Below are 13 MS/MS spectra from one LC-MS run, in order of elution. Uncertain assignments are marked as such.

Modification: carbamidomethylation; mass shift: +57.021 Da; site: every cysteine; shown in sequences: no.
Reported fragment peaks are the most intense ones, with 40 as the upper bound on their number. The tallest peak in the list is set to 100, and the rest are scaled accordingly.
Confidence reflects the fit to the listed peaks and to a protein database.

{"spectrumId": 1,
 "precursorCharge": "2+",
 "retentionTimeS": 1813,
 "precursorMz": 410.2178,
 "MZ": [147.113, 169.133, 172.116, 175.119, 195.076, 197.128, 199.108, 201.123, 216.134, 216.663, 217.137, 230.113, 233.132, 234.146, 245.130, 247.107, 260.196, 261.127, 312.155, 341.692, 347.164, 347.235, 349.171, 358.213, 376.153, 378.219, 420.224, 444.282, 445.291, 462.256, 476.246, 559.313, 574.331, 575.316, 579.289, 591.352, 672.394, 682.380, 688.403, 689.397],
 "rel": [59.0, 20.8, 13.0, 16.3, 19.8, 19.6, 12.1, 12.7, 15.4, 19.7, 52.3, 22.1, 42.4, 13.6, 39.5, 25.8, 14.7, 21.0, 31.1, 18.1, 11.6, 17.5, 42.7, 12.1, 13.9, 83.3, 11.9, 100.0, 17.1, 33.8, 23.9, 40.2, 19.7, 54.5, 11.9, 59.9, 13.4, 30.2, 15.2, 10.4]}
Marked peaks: 147.113 is y1 +K; 260.196 is y2 +I; 444.282 is y4 +PS; 559.313 is y5 +D; 672.394 is y6 +L; 261.127 is b2 +M[Oxidation]L; 376.153 is b3 +D; 197.128 is b2-CH4SO; 312.155 is b3-CH4SO; 233.132 is a2; 378.219 is precursor-CH4SO²⁺
Suggested sequence: M[Oxidation]LDPSIK
Reliability: 99%
Calculated monoisotopic mass: 818.4208 Da
Intensity explained: 39%
Backbone bonds with an ion: 5 of 6
Order taken from the database: P4-S5

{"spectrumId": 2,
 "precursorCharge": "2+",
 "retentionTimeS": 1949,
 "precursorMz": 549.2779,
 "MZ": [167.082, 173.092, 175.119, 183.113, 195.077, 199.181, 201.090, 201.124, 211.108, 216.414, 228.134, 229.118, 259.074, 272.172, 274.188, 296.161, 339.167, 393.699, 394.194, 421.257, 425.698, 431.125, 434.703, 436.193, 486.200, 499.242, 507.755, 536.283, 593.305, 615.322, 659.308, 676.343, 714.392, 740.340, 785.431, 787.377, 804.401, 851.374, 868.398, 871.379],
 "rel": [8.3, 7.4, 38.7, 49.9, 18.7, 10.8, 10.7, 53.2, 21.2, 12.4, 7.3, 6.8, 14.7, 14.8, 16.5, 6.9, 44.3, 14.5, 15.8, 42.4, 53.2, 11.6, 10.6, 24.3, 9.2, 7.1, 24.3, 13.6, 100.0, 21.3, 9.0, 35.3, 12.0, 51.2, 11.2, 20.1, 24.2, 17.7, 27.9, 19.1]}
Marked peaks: 175.119 is y1 +R; 272.172 is y2 +P; 871.379 is y7; 436.193 is y7²⁺; 199.181 is a2
Suggested sequence: ILPDEEEPR
Reliability: 90%
Calculated monoisotopic mass: 1096.5401 Da
Intensity explained: 12%
Backbone bonds with an ion: 3 of 8
Order taken from the database: P3-E7
Probably mixed in: EVQM[Oxidation]GDFVR [z=2] - 229.118 is b2; 274.188 is y2; 421.257 is y3; 536.283 is y4; 593.305 is y5; 740.340 is y6; 868.398 is y7

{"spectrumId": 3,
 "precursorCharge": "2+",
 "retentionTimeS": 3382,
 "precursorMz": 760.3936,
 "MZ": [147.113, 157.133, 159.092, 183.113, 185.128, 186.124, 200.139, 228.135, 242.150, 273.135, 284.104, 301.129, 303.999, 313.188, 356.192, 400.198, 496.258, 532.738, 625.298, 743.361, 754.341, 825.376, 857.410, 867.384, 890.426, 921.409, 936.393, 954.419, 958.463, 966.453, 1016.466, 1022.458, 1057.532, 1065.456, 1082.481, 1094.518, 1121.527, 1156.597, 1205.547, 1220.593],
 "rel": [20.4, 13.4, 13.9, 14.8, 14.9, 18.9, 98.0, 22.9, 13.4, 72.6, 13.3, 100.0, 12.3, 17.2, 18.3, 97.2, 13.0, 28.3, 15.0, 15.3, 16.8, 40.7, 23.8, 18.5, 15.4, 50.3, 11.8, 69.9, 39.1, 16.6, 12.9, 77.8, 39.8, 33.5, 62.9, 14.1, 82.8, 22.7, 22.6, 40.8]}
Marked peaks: 147.113 is y1 +K; 867.384 is y7; 966.453 is y8 +V; 1094.518 is y9 +Q; 185.128 is b2 +AL; 313.188 is b4 +AG; 157.133 is a2
Suggested sequence: ALAGLQVNYDEAQK
Reliability: 90%
Calculated monoisotopic mass: 1518.7678 Da
Intensity explained: 9%
Backbone bonds with an ion: 6 of 13
Order taken from the database: A1-L2, A3-G4, N8-Q13
Probably mixed in: NWVVTGADDM[Oxidation]QIR [z=2] - 301.129 is b2; 400.198 is b3; 921.409 is y8; 1022.458 is y9; 1121.527 is y10; 1220.593 is y11

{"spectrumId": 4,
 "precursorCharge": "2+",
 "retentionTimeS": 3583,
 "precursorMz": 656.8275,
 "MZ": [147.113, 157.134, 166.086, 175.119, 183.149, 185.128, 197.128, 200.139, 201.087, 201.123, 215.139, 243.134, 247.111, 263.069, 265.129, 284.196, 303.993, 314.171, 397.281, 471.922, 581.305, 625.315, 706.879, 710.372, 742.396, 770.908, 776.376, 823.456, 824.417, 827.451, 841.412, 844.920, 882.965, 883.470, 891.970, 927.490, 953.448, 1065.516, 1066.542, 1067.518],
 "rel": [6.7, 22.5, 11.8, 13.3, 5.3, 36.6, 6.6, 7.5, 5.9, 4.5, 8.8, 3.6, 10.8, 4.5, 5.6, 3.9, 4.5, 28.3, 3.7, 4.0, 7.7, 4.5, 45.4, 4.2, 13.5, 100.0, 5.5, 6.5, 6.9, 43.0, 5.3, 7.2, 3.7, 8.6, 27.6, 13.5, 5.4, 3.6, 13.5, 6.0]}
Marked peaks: 147.113 is y1 +K; 824.417 is y7; 953.448 is y8 +E; 1066.542 is y9 +L; 247.111 is b2 +VM[Oxidation]
Suggested sequence: VM[Oxidation]LESFVDTQK
Reliability: 90%
Calculated monoisotopic mass: 1311.6381 Da
Intensity explained: 8%
Backbone bonds with an ion: 4 of 10
Order taken from the database: V1-M2, S5-Q10

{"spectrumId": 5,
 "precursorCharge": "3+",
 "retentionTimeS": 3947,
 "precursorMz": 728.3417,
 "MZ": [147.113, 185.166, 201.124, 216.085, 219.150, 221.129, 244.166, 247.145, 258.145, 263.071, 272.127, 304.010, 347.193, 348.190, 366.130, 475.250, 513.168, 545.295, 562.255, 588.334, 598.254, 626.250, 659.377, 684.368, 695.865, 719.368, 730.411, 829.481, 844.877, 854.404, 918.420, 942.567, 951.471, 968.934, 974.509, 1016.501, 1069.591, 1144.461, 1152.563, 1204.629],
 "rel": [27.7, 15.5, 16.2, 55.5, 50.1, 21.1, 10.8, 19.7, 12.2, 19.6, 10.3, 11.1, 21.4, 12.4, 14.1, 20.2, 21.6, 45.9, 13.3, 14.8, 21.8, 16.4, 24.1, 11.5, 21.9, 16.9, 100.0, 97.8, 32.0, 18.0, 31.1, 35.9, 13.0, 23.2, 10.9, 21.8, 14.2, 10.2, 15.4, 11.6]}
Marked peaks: 147.113 is y1 +K; 347.193 is y3 +AE; 545.295 is y5 +PT; 854.404 is y8 +GHD; 1152.563 is y11 +GQL; 844.877 is y16²⁺; 918.420 is y17²⁺ +F; 968.934 is y18²⁺ +T; 247.145 is b2 +VF; 348.190 is b3 +T; 258.145 is y2-H2O; 219.150 is a2
Suggested sequence: VFTFGDNSYGQLGHDPTAEK
Reliability: 90%
Calculated monoisotopic mass: 2181.9967 Da
Intensity explained: 32%
Backbone bonds with an ion: 8 of 19
Order taken from the database: V1-F2, G5-Y9, G10-L12, G13-D15, P16-T17, A18-E19

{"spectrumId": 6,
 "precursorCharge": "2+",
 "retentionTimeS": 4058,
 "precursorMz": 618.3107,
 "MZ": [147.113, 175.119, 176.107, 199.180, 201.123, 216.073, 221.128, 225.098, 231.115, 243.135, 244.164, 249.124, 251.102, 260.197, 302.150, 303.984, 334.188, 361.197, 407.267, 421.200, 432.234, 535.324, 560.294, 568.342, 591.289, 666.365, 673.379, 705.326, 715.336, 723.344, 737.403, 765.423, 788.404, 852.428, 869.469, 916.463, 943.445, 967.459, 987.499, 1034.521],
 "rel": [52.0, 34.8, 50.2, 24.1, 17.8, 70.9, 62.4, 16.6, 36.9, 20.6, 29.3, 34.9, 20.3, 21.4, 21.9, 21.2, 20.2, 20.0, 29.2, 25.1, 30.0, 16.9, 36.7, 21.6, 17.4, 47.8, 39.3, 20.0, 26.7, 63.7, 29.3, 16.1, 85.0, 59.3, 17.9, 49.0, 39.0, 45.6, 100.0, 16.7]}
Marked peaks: 175.119 is y1 +R; 361.197 is y2 +W; 432.234 is y3 +A; 560.294 is y4 +Q; 673.379 is y5 +L; 788.404 is y6 +D; 916.463 is y7 +Q; 987.499 is y8 +A; 249.124 is b2 +FT; 231.115 is b2-H2O; 302.150 is b3-H2O; 221.128 is a2
Suggested sequence: FTAQDLQAWR
Reliability: 99%
Calculated monoisotopic mass: 1234.6095 Da
Intensity explained: 39%
Backbone bonds with an ion: 8 of 9
Order taken from the database: F1-T2

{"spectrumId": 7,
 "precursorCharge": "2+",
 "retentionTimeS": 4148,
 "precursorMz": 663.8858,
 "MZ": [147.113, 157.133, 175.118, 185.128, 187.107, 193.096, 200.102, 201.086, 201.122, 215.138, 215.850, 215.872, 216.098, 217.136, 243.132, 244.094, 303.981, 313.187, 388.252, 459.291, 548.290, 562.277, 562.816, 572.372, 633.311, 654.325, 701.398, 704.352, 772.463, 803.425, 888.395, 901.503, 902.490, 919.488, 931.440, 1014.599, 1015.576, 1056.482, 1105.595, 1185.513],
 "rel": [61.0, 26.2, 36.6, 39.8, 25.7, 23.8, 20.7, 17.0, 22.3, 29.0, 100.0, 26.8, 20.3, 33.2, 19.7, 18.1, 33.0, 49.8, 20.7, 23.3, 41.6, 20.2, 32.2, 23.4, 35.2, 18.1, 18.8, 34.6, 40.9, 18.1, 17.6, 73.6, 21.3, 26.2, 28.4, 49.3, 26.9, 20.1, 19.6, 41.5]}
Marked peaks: 147.113 is y1 +K; 388.252 is y3 +LQ; 459.291 is y4 +A; 572.372 is y5 +L; 772.463 is y7 +AE; 901.503 is y8 +E; 1014.599 is y9 +L; 185.128 is b2 +IA; 313.187 is b3 +Q; 562.816 is y10-H2O²⁺; 157.133 is a2
Suggested sequence: IAQLEAELALQK
Reliability: 99%
Calculated monoisotopic mass: 1325.7555 Da
Intensity explained: 35%
Backbone bonds with an ion: 8 of 11
Order taken from the database: I1-A2, A6-E7, L10-Q11

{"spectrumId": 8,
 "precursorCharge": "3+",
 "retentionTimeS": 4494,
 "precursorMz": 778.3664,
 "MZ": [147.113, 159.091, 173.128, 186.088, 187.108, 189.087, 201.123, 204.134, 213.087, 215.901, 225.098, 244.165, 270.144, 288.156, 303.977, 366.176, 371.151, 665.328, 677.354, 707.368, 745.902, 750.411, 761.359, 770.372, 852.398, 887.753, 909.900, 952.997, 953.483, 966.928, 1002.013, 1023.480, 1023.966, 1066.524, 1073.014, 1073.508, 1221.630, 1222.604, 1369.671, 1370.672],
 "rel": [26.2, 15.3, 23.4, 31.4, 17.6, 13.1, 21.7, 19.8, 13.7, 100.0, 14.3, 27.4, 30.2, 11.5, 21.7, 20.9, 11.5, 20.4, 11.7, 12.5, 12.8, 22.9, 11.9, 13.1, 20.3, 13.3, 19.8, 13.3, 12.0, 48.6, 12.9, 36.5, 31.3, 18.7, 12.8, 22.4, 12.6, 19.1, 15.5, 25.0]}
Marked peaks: 852.398 is y14²⁺; 909.900 is y15²⁺ +D; 966.928 is y16²⁺ +N; 1023.480 is y17²⁺ +L; 1073.014 is y18²⁺ +V; 189.087 is b2 +TS; 288.156 is b3 +V; 270.144 is b3-H2O; 1073.508 is y18²⁺ iso1
Suggested sequence: TSVLNDAYENMTRYNEAVSR
Reliability: 90%
Calculated monoisotopic mass: 2332.0754 Da
Intensity explained: 25%
Backbone bonds with an ion: 5 of 19
Order taken from the database: T1-S2, A7-R20

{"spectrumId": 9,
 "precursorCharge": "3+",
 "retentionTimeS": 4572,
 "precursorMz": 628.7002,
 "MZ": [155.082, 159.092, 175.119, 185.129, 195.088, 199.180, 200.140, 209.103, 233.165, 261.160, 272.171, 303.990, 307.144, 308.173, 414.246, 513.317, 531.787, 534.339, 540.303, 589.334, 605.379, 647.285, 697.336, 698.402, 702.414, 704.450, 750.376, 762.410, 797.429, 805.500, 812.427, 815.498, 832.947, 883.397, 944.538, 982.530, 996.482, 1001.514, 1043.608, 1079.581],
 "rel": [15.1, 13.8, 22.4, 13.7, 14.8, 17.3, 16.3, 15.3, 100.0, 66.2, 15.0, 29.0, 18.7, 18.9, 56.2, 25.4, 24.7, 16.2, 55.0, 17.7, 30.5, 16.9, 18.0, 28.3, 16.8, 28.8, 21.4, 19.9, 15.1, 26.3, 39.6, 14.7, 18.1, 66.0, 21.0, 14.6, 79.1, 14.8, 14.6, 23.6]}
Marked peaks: 175.119 is y1 +R; 414.246 is y4 +PAA; 513.317 is y5 +V; 698.402 is y7 +GQ; 812.427 is y8 +N; 982.530 is y10 +GL; 1079.581 is y11 +P; 540.303 is y11²⁺; 195.088 is b2 +GH; 308.173 is b3 +L; 534.339 is b5 +LL; 605.379 is b6 +A; 704.450 is b7 +V; 805.500 is b8 +T; 531.787 is y11-NH3²⁺
Suggested sequence: GHLLLAVTPGLNGQVPAAR
Reliability: 99%
Calculated monoisotopic mass: 1883.0741 Da
Intensity explained: 39%
Backbone bonds with an ion: 12 of 18
Order taken from the database: G1-H2, G10-L11, G13-Q14, P16-A18

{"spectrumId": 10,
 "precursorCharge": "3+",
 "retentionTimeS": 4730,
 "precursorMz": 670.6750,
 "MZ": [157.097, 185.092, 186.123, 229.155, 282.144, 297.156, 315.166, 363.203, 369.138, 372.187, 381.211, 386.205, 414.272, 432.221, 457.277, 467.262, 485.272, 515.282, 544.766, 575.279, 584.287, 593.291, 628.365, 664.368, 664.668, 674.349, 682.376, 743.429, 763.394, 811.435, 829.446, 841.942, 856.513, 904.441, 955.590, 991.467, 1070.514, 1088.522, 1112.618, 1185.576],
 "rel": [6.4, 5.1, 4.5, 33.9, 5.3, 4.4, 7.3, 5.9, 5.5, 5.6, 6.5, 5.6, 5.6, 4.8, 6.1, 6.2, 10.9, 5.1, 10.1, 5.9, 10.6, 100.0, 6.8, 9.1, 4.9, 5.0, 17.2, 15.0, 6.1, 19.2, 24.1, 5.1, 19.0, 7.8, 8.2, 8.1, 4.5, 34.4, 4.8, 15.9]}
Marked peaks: 904.441 is y7; 763.394 is y14²⁺; 369.138 is b3-NH3; 664.668 is precursor-H2O³⁺
Suggested sequence: QEQVTAAVAHALEQQMQK
Reliability: 60%
Could also be: anything else (confidence 40%)
Probably mixed in: LGGSAVISLEGKPL [z=2] - 229.155 is y2; 315.166 is b4; 386.205 is b5; 414.272 is y4; 485.272 is b6; 743.429 is y7; 856.513 is y8

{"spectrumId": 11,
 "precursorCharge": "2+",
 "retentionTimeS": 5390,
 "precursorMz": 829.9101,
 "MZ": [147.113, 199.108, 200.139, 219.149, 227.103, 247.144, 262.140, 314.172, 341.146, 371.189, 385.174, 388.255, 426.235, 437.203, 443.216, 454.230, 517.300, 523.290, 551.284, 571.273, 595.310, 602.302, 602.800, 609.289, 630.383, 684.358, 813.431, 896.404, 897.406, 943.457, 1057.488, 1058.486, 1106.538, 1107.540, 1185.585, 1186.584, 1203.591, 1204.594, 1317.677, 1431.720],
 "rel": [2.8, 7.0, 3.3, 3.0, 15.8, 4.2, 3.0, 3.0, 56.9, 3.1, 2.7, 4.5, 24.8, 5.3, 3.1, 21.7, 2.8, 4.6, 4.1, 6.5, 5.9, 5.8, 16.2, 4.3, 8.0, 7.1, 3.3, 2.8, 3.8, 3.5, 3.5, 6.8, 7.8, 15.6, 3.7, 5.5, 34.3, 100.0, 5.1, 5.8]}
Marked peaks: 247.144 is b2 +VF; 219.149 is a2
Suggested sequence: VFVEEQVYDEFVR
Reliability: 50%
Could also be: anything else (confidence 50%)

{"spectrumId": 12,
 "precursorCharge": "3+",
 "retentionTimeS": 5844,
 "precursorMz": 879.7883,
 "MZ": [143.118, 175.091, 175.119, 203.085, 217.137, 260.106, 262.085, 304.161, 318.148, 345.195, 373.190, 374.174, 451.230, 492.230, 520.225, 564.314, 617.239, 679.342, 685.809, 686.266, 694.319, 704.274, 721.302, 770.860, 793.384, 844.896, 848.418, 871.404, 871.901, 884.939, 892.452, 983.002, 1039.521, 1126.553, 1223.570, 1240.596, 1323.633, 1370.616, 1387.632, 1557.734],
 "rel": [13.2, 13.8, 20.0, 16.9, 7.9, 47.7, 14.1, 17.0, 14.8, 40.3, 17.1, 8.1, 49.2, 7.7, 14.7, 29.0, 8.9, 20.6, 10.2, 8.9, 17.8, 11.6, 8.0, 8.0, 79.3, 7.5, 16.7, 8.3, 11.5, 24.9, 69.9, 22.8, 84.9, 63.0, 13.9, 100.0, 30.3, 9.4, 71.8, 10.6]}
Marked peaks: 175.119 is y1 +R; 884.939 is y16²⁺; 983.002 is y18²⁺ +PV; 374.174 is b3 +IME; 770.860 is y14-H2O²⁺; 217.137 is a2
Suggested sequence: IMELSVPVPLEHDTDISESGISLR
Reliability: 60%
Could also be: anything else (confidence 40%)

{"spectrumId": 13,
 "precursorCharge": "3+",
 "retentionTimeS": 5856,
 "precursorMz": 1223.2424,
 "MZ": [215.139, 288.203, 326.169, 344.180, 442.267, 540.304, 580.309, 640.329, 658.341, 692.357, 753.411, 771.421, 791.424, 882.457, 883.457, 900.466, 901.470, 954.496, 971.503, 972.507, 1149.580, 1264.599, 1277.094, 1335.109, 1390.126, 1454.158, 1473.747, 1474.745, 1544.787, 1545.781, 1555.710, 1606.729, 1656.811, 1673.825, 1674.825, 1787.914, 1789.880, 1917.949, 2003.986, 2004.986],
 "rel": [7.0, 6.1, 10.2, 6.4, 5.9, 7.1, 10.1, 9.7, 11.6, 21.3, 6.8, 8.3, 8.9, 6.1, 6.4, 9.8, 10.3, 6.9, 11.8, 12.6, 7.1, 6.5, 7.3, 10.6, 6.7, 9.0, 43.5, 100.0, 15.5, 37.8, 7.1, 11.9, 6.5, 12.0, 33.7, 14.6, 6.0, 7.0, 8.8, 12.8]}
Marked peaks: 580.309 is y5; 1277.094 is y23²⁺; 1555.710 is y27²⁺; 344.180 is b3 +EIT; 1390.126 is y25-NH3²⁺; 1454.158 is y26-NH3²⁺; 326.169 is b3-H2O; 540.304 is b5-H2O; 215.139 is a2
Suggested sequence: EITLTWQQDGEDLTQDMELVETRPSGDGTFQK
Reliability: 60%
Could also be: anything else (confidence 40%)

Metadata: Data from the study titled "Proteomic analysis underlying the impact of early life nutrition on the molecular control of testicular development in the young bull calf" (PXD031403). The sample was prepared from Bos taurus. Sample conditions: material: testes parenchyma. Proteolysis was carried out with trypsin. Spectra were acquired by HCD fragmentation; the instrument was Q Exactive.